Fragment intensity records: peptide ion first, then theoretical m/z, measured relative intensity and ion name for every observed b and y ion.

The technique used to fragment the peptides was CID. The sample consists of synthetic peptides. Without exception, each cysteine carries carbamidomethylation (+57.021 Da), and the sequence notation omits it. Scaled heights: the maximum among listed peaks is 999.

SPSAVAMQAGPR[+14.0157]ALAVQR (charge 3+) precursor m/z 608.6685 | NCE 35
185.092;20 = b2
272.124;20 = b3
329.206;10 = y6++
343.161;60 = b4
402.246;10 = y3
414.264;50 = y7++
442.230;130 = b5
462.791;140 = y8++
473.283;30 = y4
491.301;140 = y9++
513.267;70 = b6
526.820;130 = y10++
584.301;40 = b12++
586.367;80 = y5
590.849;290 = y11++
644.307;30 = b7
656.369;400 = y12++
657.404;100 = y6
676.361;40 = b14++
691.888;999 = y13++
711.880;10 = b15++
741.422;569 = y14++
761.414;20 = b16++
772.366;40 = b8
776.941;240 = y15++
820.457;420 = y16++
825.443;20 = b17++
843.403;50 = b9
868.983;10 = y17++
900.424;30 = b10

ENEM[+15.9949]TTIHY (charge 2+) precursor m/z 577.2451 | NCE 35
182.081;146 = y1
244.093;24 = b2
319.140;755 = y2
373.135;24 = b3
391.181;49 = y6++
432.224;439 = y3
455.702;219 = y7++
486.708;463 = b8++
512.724;49 = y8++
520.171;49 = b4
533.272;999 = y4
621.218;24 = b5
634.320;853 = y5
781.355;268 = y6
835.350;49 = b7
910.398;171 = y7
972.409;73 = b8

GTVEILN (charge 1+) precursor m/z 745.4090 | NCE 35
359.229;60 = y3
387.187;80 = b4
488.271;40 = y4
500.271;519 = b5
587.340;30 = y5
613.356;999 = b6

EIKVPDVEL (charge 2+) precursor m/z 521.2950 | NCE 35
243.134;785 = b2
261.145;547 = y2
341.692;24 = b6++
360.213;71 = y3
371.229;95 = b3
391.226;48 = b7++
400.232;71 = y7++
455.748;951 = b8++
456.774;428 = y8++
470.297;238 = b4
475.240;119 = y4
572.293;999 = y5
671.361;166 = y6
682.377;48 = b6
781.445;333 = b7
799.456;309 = y7
910.488;333 = b8
912.540;24 = y8

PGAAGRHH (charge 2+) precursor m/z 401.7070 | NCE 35
155.081;150 = b2
156.077;799 = y1
226.119;200 = b3
253.633;30 = y4++
289.151;40 = y5++
293.136;40 = y2
297.156;140 = b4
324.172;999 = b7++
324.670;390 = y6++
353.181;539 = y7++
449.237;70 = y3
506.258;350 = y4
510.278;400 = b6
577.295;290 = y5
647.337;869 = b7
648.332;430 = y6
705.354;210 = y7

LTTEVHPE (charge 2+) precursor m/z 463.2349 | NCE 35
215.139;80 = b2
245.113;20 = y2
356.169;20 = y6++
382.172;20 = y3
406.693;10 = y7++
445.229;999 = b4
481.241;30 = y4
610.283;20 = y5
711.331;250 = y6
812.378;20 = y7

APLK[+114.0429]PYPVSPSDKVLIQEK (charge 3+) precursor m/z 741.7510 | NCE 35
262.663;10 = b4++
276.155;30 = y2
282.181;50 = b3
311.190;20 = b5++
365.229;20 = y6++
392.721;10 = b6++
404.214;50 = y3
429.276;130 = y7++
441.248;60 = b7++
486.790;20 = y8++
490.782;80 = b8++
517.298;160 = y4
524.319;440 = b4
530.306;50 = y9++
534.298;50 = b9++
578.832;240 = y10++
582.824;50 = b10++
621.372;40 = b5
622.348;539 = y11++
626.340;30 = b11++
630.382;130 = y5
671.882;50 = y12++
683.854;30 = b12++
720.409;330 = y13++
729.451;250 = y6
784.435;110 = b6
797.435;70 = b14++
801.940;40 = y14++
850.467;999 = y15++
853.977;70 = b15++
857.545;100 = y7
881.488;30 = b7
910.519;80 = b16++
971.536;370 = y16++
972.572;160 = y8
974.549;70 = b17++
980.556;360 = b8
1028.078;160 = y17++
1039.070;30 = b18++
1059.604;40 = y9
1067.588;140 = b9
1076.604;10 = y18++
1156.657;180 = y10
1243.689;120 = y11
1342.758;20 = y12
1366.700;30 = b12
1439.810;40 = y13

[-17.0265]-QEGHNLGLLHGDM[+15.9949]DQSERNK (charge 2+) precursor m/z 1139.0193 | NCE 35
417.257;80 = y3
435.162;90 = b4
546.299;30 = y4
549.205;380 = b5
598.254;40 = y10++
633.331;200 = y5
662.289;390 = b6
701.314;30 = b13++
719.311;390 = b7
761.390;849 = y6
832.395;619 = b8
864.920;20 = y15++
876.417;90 = y7
921.942;140 = y16++
945.479;629 = b9
990.471;50 = y17++
1008.945;110 = b18++
1018.982;360 = y18++
1023.452;659 = y8
1065.967;579 = b19++
1082.538;609 = b10
1083.503;220 = y19++
1139.559;20 = b11
1195.501;420 = y10
1254.586;999 = b12
1332.560;470 = y11
1401.622;50 = b13
1445.644;240 = y12
1516.649;639 = b14
1558.728;40 = y13
1615.749;190 = y14
1644.707;50 = b15
1728.833;80 = y15
1731.739;10 = b16
1842.876;40 = y16
1860.782;70 = b17